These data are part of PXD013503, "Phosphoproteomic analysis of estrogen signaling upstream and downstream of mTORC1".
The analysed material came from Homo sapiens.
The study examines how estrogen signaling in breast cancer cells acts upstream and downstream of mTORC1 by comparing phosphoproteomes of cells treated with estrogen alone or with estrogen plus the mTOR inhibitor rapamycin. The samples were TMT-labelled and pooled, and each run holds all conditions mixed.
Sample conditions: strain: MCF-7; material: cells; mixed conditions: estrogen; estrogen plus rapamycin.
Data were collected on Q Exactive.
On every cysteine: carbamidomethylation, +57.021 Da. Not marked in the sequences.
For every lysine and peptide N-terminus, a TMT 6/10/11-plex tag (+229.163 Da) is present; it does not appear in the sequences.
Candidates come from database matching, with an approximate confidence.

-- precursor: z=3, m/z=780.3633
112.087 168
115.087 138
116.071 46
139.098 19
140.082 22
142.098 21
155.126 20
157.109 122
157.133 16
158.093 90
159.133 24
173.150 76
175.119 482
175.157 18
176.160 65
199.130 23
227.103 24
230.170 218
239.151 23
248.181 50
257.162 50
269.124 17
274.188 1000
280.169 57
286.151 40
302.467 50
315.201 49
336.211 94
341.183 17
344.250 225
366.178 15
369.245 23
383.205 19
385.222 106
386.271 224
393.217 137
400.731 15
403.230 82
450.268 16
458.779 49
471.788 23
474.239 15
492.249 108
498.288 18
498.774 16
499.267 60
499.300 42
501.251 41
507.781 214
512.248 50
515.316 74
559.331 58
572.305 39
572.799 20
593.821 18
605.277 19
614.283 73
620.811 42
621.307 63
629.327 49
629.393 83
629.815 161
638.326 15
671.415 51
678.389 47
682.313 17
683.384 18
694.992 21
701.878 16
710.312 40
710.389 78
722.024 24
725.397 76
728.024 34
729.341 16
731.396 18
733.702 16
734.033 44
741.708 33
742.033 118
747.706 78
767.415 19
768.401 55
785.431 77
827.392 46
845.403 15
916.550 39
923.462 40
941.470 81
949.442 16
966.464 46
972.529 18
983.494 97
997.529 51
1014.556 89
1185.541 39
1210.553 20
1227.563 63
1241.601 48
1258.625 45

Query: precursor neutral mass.
First m/z − 1.00728, then × 3: 2338.068 Da.

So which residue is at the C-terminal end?
Arginine, R.

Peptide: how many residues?
It has 16 residues.

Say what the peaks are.
112.087 imm. R-NH3
157.109 y1-H2O
158.093 y1-NH3
175.119 y1
227.103 internal-EP
230.170 intact tag
257.162 y2-NH3
274.188 y2
280.169 y4(2+)
286.151 internal-ER
336.211 b3(2+)
383.205 internal-PER
385.222 y3-H2O
386.271 b1
393.217 y6(2+)
400.731 b4(2+)
403.230 y3
450.268 b5(2+)
492.249 y8-H3PO4(2+)
498.288 b2-NH3
498.774 b6-H2O(2+)
499.267 b6-NH3(2+)
507.781 b6(2+)
512.248 internal-EPER
515.316 b2
559.331 y4
572.305 b7(2+)
572.799 b7(2+) 13C
614.283 y10-H3PO4(2+)
620.811 b8-H2O(2+)
621.307 b8-NH3(2+)
629.815 b8(2+)
671.415 b3
747.706 p-H3PO4(3+)
767.415 y6-H2O
768.401 y6-NH3
785.431 y6
983.494 y8-H3PO4
997.529 b6-NH3
1014.556 b6
1227.563 y10-H3PO4
1241.601 b8-NH3
1258.625 b8

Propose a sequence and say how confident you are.
REREVDEDS(+79.97)EPEREVR (99%)

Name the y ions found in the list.
y1, y2, y3, y4 and y6.

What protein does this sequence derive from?
Ubiquitin carboxyl-terminal hydrolase 39 (USP39, Q53GS9), residues 74 to 89.